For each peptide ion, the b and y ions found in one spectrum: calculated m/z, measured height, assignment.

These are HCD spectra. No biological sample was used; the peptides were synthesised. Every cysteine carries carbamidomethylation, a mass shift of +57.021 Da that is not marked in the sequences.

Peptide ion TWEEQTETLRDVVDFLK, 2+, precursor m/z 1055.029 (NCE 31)
147.1128;67% [y1]
260.1969;68% [y2]
288.1343;85% [b2]
407.2653;100% [y3]
417.1768;37% [b3]
522.2922;25% [y4]
621.3607;29% [y5]
695.3177;25% [b11²⁺]
720.4291;30% [y6]
846.9438;23% [y14²⁺]
851.8996;75% [b14²⁺]
1435.7792;41% [y12]
1702.7919;63% [b14]

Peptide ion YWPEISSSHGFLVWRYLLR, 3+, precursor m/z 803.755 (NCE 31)
175.1190;6% [y1]
288.2030;1% [y2]
350.1499;20% [b2]
564.3504;1% [y4]
661.8903;4% [y10²⁺]
730.4197;4% [y11²⁺]
773.9357;5% [y12²⁺]
817.4517;10% [y13²⁺]
860.9677;31% [y14²⁺]
917.5098;27% [y15²⁺]
982.0311;13% [y16²⁺]
1030.5575;100% [y17²⁺]

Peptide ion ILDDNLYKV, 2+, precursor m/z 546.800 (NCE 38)
118.0863;10% [y1]
227.1754;36% [b2]
246.1812;100% [y2]
342.2024;6% [b3]
409.2445;47% [y3]
522.3286;10% [y4]
571.2722;40% [b5]
636.3715;15% [y5]
751.3985;16% [y6]
866.4254;50% [y7]
979.5095;37% [y8]

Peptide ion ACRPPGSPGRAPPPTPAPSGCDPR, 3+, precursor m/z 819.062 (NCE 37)
175.1190;10% [y1]
232.0750;1% [b2]
272.1717;100% [y2]
388.1761;12% [b3]
518.7589;6% [b10²⁺]
554.2775;1% [b11²⁺]
626.2930;1% [y12²⁺]
639.3032;1% [b6]
726.3351;2% [b7]
750.3804;1% [b15²⁺]
788.3356;1% [y7]
834.4254;1% [b17²⁺]
956.4254;1% [y9]
1034.5051;4% [y21²⁺]
1034.9938;5% [b21²⁺]
1092.5073;70% [b22²⁺]
1107.5476;1% [b11]